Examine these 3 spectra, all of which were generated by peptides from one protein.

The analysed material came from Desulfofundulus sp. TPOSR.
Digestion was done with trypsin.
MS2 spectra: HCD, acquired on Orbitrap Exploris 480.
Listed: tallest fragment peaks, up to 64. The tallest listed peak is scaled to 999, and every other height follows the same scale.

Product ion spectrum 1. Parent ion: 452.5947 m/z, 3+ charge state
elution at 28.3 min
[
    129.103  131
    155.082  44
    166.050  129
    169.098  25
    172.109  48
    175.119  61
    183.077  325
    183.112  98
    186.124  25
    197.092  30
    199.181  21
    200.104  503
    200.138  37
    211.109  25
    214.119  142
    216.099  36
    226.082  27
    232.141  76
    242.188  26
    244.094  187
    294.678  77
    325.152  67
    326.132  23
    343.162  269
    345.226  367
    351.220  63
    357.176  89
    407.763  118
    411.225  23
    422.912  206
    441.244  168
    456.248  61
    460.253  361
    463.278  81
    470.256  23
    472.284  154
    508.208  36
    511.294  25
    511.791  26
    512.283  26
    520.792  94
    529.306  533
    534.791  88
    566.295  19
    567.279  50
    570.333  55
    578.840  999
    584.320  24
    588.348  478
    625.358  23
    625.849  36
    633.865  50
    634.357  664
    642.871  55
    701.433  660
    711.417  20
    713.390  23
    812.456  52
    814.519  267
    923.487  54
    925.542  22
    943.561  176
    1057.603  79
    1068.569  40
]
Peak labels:
  175.119 y1
  232.141 y2
  345.226 y3
  460.253 y4
  588.348 y5
  294.678 y5^2
  701.433 y6
  351.220 y6^2
  814.519 y7
  407.763 y7^2
  943.561 y8
  472.284 y8^2
  1057.603 y9
  529.306 y9^2
  578.840 y10^2
  642.871 y11^2
  200.104 b2
  570.333 y5-18
  925.542 y8-18
  463.278 y8-18^2
  520.792 y9-17^2
  633.865 y11-18^2
  634.357 y11-17^2
  183.077 b2-17
  172.109 a2
  186.124 int VN-28
  214.119 int VN
  216.099 int NE-28
  226.082 int NE-18
  242.188 int LK
  244.094 int NE
  325.152 int VNE-18
  343.162 int VNE
  357.176 int NEI
  456.248 int VNEI
Candidate: AQVNEILKDIGR, 99%

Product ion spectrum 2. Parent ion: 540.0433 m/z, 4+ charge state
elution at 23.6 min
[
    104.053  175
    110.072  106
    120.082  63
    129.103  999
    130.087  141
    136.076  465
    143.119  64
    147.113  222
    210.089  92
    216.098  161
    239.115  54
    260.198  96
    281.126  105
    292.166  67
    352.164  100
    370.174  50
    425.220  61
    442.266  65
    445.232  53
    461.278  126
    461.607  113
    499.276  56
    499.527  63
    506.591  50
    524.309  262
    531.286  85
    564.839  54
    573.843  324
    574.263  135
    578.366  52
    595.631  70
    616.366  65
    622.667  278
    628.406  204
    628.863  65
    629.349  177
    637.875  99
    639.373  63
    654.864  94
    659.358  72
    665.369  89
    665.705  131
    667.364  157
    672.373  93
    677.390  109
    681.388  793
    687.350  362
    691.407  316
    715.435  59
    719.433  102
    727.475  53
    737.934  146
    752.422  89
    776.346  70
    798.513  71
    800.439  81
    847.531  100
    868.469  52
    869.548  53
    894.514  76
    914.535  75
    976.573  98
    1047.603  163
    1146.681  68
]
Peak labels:
  147.113 y1
  260.198 y2
  616.366 y5
  715.435 y6
  914.535 y8
  578.366 y10^2
  691.407 y12^2
  461.278 y12^3
  622.667 y16^3
  665.369 y17^3
  499.276 y17^4
  292.166 b2
  776.346 b6
  595.631 b15^3
  129.103 y1-18
  130.087 y1-17
  442.266 int EIKA
  104.053 immonium M
  110.072 immonium H
  136.076 immonium Y
  499.527 y17^4+i
  665.705 y17^3+i
Candidate: YKMDTHPEIKAQVNEILK, 99%

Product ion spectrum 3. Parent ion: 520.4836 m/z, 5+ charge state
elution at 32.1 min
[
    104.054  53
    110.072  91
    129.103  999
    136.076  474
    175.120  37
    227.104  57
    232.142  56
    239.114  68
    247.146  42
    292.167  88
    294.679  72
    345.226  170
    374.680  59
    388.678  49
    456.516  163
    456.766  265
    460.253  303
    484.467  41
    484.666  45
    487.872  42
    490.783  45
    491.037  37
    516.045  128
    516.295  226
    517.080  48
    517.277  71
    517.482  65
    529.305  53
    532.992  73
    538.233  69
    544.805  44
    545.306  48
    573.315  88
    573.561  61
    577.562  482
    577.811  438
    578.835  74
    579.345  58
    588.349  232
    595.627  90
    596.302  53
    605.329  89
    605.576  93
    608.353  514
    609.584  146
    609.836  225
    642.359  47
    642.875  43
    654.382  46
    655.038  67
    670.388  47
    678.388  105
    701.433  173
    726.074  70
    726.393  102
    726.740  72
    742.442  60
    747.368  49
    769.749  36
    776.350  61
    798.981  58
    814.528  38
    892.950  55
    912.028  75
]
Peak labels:
  175.120 y1
  232.142 y2
  345.226 y3
  460.253 y4
  588.349 y5
  294.679 y5^2
  701.433 y6
  814.528 y7
  529.305 y9^2
  578.835 y10^2
  642.875 y11^2
  678.388 y12^2
  742.442 y13^2
  798.981 y14^2
  532.992 y14^3
  912.028 y16^2
  608.353 y16^3
  726.074 y19^3
  769.749 y20^3
  487.872 y21^5
  292.167 b2
  538.233 b4
  776.350 b6
  388.678 b6^2
  892.950 b15^2
  595.627 b15^3
  517.080 prec-17^5
  227.104 int PE
  239.114 int TH
  104.054 immonium M
  110.072 immonium H
  136.076 immonium Y
  517.277 prec-17^5+i
  517.482 prec-17^5+2i
Candidate: YKMDTHPEIKAQVNEILKDIGR, 99%

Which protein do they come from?
Heterodisulfide reductase subunit B (SAMN02745219_00973, A0A1M6DMQ0, Desulfofundulus thermosubterraneus).

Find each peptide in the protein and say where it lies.
YKMDTHPEIKAQVNEILK (90-107), YKMDTHPEIKAQVNEILKDIGR (90-111), AQVNEILKDIGR (100-111).

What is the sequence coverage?
Coverage 7% (22/296 residues).